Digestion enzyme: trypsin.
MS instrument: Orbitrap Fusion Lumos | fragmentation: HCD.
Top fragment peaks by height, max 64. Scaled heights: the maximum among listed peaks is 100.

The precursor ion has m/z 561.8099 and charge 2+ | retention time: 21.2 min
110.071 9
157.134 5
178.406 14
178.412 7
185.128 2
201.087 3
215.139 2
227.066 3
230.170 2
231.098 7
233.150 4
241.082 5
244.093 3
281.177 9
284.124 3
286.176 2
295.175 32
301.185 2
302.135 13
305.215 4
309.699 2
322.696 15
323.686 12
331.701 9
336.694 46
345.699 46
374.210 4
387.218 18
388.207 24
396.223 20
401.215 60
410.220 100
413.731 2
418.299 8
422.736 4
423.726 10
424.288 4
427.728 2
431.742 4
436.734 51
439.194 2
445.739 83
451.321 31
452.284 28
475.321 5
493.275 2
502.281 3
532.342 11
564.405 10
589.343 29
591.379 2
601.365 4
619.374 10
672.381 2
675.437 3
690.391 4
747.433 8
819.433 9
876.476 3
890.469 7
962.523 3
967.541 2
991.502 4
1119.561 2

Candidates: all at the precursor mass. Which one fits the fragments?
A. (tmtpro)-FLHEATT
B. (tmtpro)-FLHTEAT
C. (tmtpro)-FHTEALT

Answer: C

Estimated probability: 0.98
Ion assignments: 233.150 y_2 | 452.284 b_1 | 589.343 b_2 | 690.391 b_3 | 819.433 b_4 | 410.220 b_4^2 | 890.469 b_5 | 445.739 b_5^2 | 502.281 b_6^2 | 215.139 y_2-18 | 286.176 y_3-18 | 672.381 b_3-18 | 401.215 b_4-18^2 | 436.734 b_5-18^2 | 493.275 b_6-18^2 | 424.288 a_1 | 157.134 int AL-28 | 185.128 int AL | 201.087 int EA | 231.098 int TE | 284.124 int TEA-18 | 302.135 int TEA | 439.194 int HTEA | 110.071 immonium H | 305.215 tag ion